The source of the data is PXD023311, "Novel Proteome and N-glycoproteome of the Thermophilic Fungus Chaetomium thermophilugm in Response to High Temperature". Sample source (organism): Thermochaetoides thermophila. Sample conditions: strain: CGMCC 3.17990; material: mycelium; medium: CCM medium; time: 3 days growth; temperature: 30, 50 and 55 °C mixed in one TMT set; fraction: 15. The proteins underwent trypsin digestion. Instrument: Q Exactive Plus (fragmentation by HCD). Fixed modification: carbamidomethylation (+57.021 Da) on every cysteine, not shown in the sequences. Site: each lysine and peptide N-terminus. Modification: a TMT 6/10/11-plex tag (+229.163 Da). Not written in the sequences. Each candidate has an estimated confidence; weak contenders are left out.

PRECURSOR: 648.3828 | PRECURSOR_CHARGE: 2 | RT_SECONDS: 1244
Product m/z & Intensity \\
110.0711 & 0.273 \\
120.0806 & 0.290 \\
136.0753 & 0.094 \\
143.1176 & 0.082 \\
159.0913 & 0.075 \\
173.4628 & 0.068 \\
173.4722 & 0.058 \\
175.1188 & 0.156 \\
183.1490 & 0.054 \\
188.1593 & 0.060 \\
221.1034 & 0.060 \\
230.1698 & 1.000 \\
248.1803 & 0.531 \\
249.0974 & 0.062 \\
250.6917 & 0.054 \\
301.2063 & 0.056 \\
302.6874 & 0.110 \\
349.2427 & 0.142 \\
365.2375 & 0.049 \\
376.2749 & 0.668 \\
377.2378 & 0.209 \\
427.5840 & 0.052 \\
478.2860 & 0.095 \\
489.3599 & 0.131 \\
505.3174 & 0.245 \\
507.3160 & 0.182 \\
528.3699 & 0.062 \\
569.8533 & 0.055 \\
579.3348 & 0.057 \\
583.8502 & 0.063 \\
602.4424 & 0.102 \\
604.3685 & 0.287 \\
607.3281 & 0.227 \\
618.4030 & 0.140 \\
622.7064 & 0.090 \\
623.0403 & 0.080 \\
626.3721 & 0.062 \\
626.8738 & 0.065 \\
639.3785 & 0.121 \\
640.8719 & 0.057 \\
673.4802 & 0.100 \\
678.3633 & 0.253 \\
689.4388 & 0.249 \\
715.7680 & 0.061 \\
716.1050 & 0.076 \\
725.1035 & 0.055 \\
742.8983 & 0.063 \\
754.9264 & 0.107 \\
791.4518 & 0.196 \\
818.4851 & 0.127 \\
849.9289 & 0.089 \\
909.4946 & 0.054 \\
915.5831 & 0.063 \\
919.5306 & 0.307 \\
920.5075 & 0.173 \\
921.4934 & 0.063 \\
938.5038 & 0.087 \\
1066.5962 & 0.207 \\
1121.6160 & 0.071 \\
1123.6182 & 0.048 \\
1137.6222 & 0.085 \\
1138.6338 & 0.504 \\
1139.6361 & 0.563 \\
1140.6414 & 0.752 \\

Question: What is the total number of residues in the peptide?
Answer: Residue count: 7.

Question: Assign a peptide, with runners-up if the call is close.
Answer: FTEAIEK (almost certain)

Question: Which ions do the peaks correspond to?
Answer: 376.2749: y1 | 505.3174: y2 | 618.4030: y3 | 689.4388: y4 | 818.4851: y5 | 919.5306: y6 | 377.2378: b1 | 478.2860: b2 | 607.3281: b3 | 678.3633: b4 | 791.4518: b5 | 349.2427: a1 | 579.3348: a3 | 639.3785: precursor-H2O^2+ | 120.0806: imm F | 230.1698: tag ion